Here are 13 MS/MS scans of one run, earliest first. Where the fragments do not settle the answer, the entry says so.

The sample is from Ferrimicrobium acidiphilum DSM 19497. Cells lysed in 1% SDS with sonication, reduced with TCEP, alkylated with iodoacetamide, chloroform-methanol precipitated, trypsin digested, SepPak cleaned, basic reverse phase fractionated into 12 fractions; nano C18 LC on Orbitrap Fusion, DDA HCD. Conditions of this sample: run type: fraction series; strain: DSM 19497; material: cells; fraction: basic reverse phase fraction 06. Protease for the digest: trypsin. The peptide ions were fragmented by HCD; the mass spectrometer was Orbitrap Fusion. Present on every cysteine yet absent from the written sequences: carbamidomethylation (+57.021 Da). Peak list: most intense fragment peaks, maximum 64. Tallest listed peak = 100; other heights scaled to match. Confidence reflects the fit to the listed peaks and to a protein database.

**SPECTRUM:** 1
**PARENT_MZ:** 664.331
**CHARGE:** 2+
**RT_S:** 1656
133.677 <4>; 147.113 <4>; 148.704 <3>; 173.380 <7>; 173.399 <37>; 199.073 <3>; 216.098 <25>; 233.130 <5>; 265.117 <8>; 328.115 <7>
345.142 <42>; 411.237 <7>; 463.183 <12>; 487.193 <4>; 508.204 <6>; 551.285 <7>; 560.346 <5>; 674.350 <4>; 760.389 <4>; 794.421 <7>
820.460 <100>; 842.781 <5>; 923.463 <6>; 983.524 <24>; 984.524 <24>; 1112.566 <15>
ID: TNQ(+0.98)YPYSIAAAK (90%)
Chemical formula: C60H90N14O20; Measured neutral mass: 1326.647 Da; Residues whose order the peaks leave open: T1-N2, P5-Y6, S7-A11
Fragment matches: 147.11 is y1, 560.35 is y6, 820.46 is y8, 983.52 is y9, 1112.57 is y10, 216.10 is b2, 345.14 is b3, 508.20 is b4, 199.07 is b2-NH3, 328.12 is b3-NH3, 984.52 is y9 isotope

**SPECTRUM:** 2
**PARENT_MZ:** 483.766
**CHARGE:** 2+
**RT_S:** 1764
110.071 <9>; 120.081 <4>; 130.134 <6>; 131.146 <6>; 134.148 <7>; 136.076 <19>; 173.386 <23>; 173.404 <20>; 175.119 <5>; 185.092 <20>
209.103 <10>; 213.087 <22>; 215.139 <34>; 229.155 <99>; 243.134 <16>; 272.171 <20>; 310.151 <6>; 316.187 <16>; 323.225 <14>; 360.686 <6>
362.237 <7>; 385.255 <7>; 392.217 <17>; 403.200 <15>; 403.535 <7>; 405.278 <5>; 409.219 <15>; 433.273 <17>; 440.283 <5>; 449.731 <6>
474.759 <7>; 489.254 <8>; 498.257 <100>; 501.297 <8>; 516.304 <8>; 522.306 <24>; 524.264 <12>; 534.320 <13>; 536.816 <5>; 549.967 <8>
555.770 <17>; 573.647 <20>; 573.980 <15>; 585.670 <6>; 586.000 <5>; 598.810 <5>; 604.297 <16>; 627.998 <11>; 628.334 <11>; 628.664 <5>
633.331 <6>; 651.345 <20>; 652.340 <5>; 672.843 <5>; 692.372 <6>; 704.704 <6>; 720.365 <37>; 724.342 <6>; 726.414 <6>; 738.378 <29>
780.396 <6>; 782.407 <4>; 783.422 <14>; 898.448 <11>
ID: HATVLESPL (99%)
Chemical formula: C43H71N11O14; Measured neutral mass: 965.517 Da; Residues whose order the peaks leave open: H1-A2, P8-L9
Fragment matches: 229.16 is y2, 316.19 is y3, 209.10 is b2, 310.15 is b3, 409.22 is b4, 522.31 is b5, 651.35 is b6, 738.38 is b7, 633.33 is b6-H2O, 720.37 is b7-H2O, 360.69 is b7-H2O++, 474.76 is prec-H2O++, 110.07 is immonium H

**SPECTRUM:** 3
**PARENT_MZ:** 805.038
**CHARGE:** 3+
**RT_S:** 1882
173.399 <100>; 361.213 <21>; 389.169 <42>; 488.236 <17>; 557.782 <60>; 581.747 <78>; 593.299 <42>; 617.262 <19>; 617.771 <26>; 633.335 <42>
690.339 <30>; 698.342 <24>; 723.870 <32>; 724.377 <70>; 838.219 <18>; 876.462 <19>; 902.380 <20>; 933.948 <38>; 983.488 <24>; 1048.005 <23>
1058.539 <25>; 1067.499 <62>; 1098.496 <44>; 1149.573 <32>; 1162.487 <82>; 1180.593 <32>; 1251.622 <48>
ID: DVEVLHSDTAIAPYGM(+15.99)DTYGSR (60%)
Measured neutral mass: 2412.092 Da
Fragment matches: 902.38 is y8, 1162.49 is y10, 581.75 is y10++, 617.26 is y11++, 1067.50 is b10, 1180.59 is b11, 1251.62 is b12

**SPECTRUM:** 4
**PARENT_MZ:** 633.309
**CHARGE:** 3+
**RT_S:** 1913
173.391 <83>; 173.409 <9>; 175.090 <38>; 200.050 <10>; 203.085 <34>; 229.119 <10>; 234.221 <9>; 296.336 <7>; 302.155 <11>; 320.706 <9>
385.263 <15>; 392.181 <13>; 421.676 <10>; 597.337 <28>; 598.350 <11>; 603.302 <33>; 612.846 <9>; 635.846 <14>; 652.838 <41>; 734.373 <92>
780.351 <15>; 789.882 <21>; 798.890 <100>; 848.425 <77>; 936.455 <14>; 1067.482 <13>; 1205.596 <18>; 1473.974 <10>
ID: AMVEYVQ(+0.98)QVDHPDLPR (50%) or AMVEYVQQ(+0.98)VDHPDLPR (35%)
Measured neutral mass: 1896.905 Da
Fragment matches for the first candidate: 597.34 is y5, 1205.60 is y10, 603.30 is y10++, 652.84 is y11++, 734.37 is y12++, 798.89 is y13++, 848.43 is y14++, 203.09 is b2, 302.16 is b3, 789.88 is y13-H2O++, 175.09 is a2, 229.12 is internal VE, 392.18 is internal VEY

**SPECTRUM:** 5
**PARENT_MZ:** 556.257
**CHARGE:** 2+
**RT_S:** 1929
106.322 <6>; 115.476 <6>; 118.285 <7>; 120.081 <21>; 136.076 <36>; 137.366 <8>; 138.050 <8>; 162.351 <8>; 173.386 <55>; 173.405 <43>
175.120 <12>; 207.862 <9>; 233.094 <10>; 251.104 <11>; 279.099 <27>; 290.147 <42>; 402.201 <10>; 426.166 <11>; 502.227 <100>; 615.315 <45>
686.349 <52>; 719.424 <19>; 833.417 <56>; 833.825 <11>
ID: YDFALPDDR (99%)
Chemical formula: C50H70N12O17; Measured neutral mass: 1110.499 Da; Residues whose order the peaks leave open: Y1-D2, P6-D7
Fragment matches: 175.12 is y1, 290.15 is y2, 502.23 is y4, 615.32 is y5, 686.35 is y6, 833.42 is y7, 279.10 is b2, 426.17 is b3, 251.10 is a2, 120.08 is immonium F, 136.08 is immonium Y

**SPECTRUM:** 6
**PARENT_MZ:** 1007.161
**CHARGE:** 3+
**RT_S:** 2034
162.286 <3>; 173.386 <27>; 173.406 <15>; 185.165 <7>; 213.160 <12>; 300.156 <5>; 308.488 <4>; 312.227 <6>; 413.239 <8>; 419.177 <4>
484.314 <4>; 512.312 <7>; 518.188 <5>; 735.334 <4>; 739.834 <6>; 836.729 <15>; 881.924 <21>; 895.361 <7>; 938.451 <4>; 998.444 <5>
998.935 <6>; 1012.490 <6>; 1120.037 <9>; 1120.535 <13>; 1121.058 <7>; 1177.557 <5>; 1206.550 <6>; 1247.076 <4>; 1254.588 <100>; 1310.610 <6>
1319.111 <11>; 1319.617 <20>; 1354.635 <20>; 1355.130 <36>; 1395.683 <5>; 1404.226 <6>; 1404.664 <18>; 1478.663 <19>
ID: VLVAEPGDSEFLPGERVESQ(+0.98)QYAEVNR (30%) or VLVAEPGDSEFLPGERVESQQ(+0.98)YAEVNR (25%) or VLVAEPGDSEFLPGERVESQQYAEVN(+0.98)R (25%)
Measured neutral mass: 3018.461 Da
Fragment matches for the first candidate: 881.92 is y15++, 938.45 is y16++, 1120.04 is y19++, 1177.56 is y20++, 1254.59 is y22++, 1319.11 is y23++, 1354.64 is y24++, 213.16 is b2, 312.23 is b3, 512.31 is b5, 1206.55 is y10-H2O, 1310.61 is y23-NH3++, 185.17 is a2, 484.31 is a5, 300.16 is internal VAE, 413.24 is internal LVAE, 1120.54 is y19++ isotope, 1319.62 is y23++ isotope, 1355.13 is y24++ isotope

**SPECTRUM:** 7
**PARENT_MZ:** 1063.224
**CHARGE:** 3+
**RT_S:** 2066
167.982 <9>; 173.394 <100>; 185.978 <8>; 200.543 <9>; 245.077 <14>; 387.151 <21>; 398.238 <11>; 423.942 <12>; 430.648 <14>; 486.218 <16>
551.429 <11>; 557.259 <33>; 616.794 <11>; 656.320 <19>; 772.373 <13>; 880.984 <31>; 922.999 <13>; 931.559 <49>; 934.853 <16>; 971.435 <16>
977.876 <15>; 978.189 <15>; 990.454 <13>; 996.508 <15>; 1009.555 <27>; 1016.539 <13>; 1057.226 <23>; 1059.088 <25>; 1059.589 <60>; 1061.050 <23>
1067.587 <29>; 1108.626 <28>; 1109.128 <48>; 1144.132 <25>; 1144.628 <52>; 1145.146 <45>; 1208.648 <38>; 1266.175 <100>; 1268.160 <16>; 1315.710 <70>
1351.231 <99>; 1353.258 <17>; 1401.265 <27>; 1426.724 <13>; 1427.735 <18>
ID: AADEVAVDEAVVTRPPKIEEPVVPEELER picked at isotope +1 (90%)
Chemical formula: C139H228N36O49; Measured neutral mass: 3186.650 Da (M+1 peak); Residues whose order the peaks leave open: A1-E4, T13-R14, P15-E20, P21-V23, P24-R29
Fragment matches: 772.37 is y6, 1067.59 is y9, 880.98 is y15++, 1009.56 is y17++, 1059.09 is y18++, 1108.63 is y19++, 1144.13 is y20++, 1208.65 is y21++, 1266.18 is y22++, 1315.71 is y23++, 1351.23 is y24++, 387.15 is b4, 486.22 is b5, 557.26 is b6, 656.32 is b7, 971.44 is b10, 1426.72 is b14, 923.00 is b18-NH3++, 1057.23 is prec-NH3+++, 245.08 is internal DE, 1059.59 is y18++ isotope, 1109.13 is y19++ isotope, 1144.63 is y20++ isotope, 1427.74 is b14 isotope

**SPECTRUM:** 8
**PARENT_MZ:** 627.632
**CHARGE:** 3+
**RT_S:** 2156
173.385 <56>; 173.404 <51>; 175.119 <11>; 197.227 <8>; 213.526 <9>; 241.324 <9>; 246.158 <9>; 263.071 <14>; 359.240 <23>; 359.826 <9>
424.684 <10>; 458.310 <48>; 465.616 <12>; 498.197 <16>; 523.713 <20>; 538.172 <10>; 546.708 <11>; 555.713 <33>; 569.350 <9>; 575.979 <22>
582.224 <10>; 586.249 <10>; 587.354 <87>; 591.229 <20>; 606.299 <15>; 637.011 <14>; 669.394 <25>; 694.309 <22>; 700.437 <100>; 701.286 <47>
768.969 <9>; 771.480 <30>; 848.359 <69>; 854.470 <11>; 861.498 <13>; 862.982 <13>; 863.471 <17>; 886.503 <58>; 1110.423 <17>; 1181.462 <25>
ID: ARDNQ(+0.98)DFM(+15.99)DALEVIAR (50%) or ARDN(+0.98)QDFM(+15.99)DALEVIAR (45%)
Measured neutral mass: 1879.874 Da
Fragment matches for the first candidate: 175.12 is y1, 246.16 is y2, 359.24 is y3, 458.31 is y4, 587.35 is y5, 700.44 is y6, 771.48 is y7, 886.50 is y8, 586.25 is b5, 701.29 is b6, 848.36 is b7, 424.68 is b7++, 498.20 is b8++, 1110.42 is b9, 555.71 is b9++, 1181.46 is b10, 591.23 is b10++, 569.35 is y5-H2O, 546.71 is b9-H2O++, 582.22 is b10-H2O++, 606.30 is prec-CH4SO+++, 263.07 is internal M(+15.99)D

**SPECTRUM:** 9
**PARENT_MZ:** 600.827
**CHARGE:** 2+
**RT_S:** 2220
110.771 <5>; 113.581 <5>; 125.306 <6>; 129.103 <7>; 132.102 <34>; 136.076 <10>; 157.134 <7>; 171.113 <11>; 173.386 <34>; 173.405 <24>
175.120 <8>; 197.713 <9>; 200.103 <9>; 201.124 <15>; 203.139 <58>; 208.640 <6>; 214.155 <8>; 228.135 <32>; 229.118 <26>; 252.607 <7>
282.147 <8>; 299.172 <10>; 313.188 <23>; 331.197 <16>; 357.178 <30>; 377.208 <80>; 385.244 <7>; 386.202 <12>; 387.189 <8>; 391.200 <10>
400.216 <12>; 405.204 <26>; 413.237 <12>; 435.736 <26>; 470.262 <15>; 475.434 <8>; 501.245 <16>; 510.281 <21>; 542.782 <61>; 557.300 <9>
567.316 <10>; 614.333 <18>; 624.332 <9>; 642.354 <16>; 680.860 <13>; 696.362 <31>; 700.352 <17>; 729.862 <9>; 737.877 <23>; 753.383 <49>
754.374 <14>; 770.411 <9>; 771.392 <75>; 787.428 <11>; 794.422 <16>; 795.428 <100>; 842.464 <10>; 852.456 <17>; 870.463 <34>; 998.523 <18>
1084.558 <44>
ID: VEQLETAVQAL (99%)
Chemical formula: C52H89N13O19; Measured neutral mass: 1199.639 Da; Residues whose order the peaks leave open: V1-E2, E5-T6
Fragment matches: 132.10 is y1, 203.14 is y2, 331.20 is y3, 229.12 is b2, 357.18 is b3, 470.26 is b4, 700.35 is b6, 771.39 is b7, 870.46 is b8, 998.52 is b9, 313.19 is y3-H2O, 413.24 is y4-NH3, 1084.56 is y10-NH3, 753.38 is b7-H2O, 852.46 is b8-H2O, 201.12 is a2, 842.46 is a8, 299.17 is internal AVQ

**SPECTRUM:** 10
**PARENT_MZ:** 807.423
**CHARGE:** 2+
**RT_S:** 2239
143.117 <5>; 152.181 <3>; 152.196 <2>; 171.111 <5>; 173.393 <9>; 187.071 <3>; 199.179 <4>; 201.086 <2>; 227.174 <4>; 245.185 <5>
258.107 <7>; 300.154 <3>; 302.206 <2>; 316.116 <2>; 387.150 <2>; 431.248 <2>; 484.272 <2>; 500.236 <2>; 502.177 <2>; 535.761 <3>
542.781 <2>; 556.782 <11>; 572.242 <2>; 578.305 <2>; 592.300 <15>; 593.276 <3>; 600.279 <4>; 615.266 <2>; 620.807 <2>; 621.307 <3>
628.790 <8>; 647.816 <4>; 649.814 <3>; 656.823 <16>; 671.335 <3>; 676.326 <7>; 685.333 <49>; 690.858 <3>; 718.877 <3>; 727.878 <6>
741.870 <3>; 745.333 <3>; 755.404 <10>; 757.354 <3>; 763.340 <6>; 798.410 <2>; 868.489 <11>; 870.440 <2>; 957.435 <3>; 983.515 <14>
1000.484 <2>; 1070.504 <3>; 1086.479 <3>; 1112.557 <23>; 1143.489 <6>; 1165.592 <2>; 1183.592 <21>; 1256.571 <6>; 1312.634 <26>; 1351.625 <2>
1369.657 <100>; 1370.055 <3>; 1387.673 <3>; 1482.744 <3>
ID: LLADRGELDEAEGIL (99%)
Chemical formula: C69H116N18O26; Measured neutral mass: 1612.831 Da; Residues whose order the peaks leave open: A3-E7
Fragment matches: 245.19 is y2, 302.21 is y3, 431.25 is y4, 1387.67 is y13, 227.17 is b2, 755.40 is b7, 868.49 is b8, 983.52 is b9, 1112.56 is b10, 556.78 is b10++, 1183.59 is b11, 592.30 is b11++, 1312.63 is b12, 656.82 is b12++, 1369.66 is b13, 685.33 is b13++, 1482.74 is b14, 741.87 is b14++, 484.27 is y5-H2O, 649.81 is y12-H2O++, 1165.59 is b11-H2O, 647.82 is b12-H2O++, 676.33 is b13-H2O++, 199.18 is a2, 798.41 is prec-H2O++, 143.12 is internal GI-CO, 171.11 is internal GI, 187.07 is internal AD, 201.09 is internal EA, 258.11 is internal AEG, 300.15 is internal LAD, 316.12 is internal DEA, 387.15 is internal EAEG

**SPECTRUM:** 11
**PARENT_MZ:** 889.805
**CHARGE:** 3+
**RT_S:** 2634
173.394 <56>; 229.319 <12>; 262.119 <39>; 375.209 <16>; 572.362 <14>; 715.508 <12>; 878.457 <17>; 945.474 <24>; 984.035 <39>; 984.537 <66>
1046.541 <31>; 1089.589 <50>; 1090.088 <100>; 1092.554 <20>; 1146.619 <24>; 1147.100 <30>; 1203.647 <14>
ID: FNINPNPGAILELNLTSMSITHAAK picked at isotope +1 (85%)
Chemical formula: C118H192N32O36S; Measured neutral mass: 2666.393 Da (M+1 peak); Residues whose order the peaks leave open: F1-N2, P5-N6, P7-L15, S17-K25
Fragment matches: 945.47 is y9, 1046.54 is y10, 984.04 is y19++, 1089.59 is y21++, 1146.62 is y22++, 262.12 is b2, 375.21 is b3, 984.54 is y19++ isotope, 1090.09 is y21++ isotope

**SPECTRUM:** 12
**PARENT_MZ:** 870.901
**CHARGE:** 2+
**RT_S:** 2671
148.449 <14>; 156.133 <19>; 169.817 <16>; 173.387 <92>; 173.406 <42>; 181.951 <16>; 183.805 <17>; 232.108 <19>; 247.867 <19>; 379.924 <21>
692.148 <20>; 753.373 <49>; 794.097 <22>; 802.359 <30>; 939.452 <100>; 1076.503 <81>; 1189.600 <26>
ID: GTFN(+0.98)MIHWAASYWR (85%)
Chemical formula: C82H109N21O20S; Measured neutral mass: 1739.787 Da; Residues whose order the peaks leave open: G1-M5, A9-R14
Fragment matches: 753.37 is y6, 939.45 is y7, 1076.50 is y8, 1189.60 is y9, 802.36 is b7

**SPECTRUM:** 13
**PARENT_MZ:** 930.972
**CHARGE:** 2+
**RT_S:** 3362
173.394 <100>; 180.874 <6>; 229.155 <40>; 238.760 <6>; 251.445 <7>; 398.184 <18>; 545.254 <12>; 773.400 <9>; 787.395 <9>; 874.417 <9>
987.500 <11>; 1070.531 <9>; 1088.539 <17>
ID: SPVGPCYLITPWNFPL (90%)
Chemical formula: C90H129N19O22S; Measured neutral mass: 1859.929 Da; Residues whose order the peaks leave open: S1-L8, P11-F14, P15-L16
Fragment matches: 229.16 is y2, 773.40 is y6, 874.42 is b8, 987.50 is b9, 1088.54 is b10, 1070.53 is b10-H2O, 398.18 is internal PWN, 545.25 is internal PWNF